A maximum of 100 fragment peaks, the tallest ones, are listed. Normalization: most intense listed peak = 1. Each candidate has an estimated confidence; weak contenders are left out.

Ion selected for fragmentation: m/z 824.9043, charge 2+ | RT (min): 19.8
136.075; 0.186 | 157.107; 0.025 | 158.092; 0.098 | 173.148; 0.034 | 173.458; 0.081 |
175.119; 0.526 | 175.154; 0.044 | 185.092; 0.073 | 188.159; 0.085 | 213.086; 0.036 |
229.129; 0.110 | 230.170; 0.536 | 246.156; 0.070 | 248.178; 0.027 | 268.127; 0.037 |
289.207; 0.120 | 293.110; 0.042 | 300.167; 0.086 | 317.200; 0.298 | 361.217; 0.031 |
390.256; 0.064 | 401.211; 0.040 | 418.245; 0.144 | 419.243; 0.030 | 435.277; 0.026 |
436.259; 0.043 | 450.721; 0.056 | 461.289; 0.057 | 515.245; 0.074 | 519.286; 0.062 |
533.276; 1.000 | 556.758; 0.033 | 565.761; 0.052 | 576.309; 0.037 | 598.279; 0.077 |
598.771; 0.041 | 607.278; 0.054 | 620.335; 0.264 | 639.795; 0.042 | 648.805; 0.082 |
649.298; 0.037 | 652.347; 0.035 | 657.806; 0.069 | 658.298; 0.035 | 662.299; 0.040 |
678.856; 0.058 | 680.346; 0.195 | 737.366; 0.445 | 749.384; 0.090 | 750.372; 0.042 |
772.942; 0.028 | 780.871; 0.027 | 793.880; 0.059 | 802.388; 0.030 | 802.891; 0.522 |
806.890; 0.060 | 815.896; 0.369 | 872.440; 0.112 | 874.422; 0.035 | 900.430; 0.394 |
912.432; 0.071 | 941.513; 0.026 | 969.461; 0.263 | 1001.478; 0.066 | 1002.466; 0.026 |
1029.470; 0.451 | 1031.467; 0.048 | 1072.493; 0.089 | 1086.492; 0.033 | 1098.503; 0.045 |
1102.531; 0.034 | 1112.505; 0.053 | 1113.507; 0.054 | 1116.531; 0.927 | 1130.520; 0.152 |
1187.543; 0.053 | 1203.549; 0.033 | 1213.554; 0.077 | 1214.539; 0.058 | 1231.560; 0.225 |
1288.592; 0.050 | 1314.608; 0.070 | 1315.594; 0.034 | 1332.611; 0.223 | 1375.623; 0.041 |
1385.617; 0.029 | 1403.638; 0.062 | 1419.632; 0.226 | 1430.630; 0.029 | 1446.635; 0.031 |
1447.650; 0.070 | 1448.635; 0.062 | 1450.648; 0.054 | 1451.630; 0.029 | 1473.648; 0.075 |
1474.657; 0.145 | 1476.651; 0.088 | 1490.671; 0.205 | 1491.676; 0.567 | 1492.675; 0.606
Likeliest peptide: [TMT6plex]-STDFGYETTTAAR (99%)
Formula: C68[13C]4H110N17[15N]O26 | Error: -0.2 ppm | Explained intensity: 63% | Bonds covered: 12 of 12 | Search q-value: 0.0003 | Measured neutral mass: 1647.794 Da | Residues the ladder does not order: none
Ion assignments: 136.075 imm(Y), 157.107 y1-H2O, 158.092 y1-NH3, 175.119 y1, 229.129 y2-NH3, 230.170 tag ion, 246.156 y2, 289.207 a1, 293.110 internal YE, 300.167 y3-NH3, 317.200 b1, 390.256 a2, 401.211 y4-NH3, 418.245 b2, 519.286 y5, 533.276 b3, 607.278 y11-H2O^2, 620.335 y6, 652.347 a4, 657.806 y12-H2O^2, 658.298 y12-NH3^2, 680.346 b4, 737.366 b5, 749.384 y7, 815.896 prec-H2O^2, 900.430 b6, 912.432 y8, 969.461 y9, 1001.478 a7, 1029.470 b7, 1102.531 a8, 1112.505 b8-H2O, 1113.507 b8-H2O iso1, 1116.531 y10, 1130.520 b8, 1213.554 b9-H2O, 1214.539 y11-NH3, 1231.560 b9, 1314.608 b10-H2O, 1332.611 b10, 1403.638 b11

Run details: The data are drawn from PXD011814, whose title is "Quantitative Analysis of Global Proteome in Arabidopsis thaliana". Organism: Arabidopsis thaliana. Conditions of this sample: material: seedling. Enzyme: trypsin. Data were collected with HCD fragmentation on Q Exactive.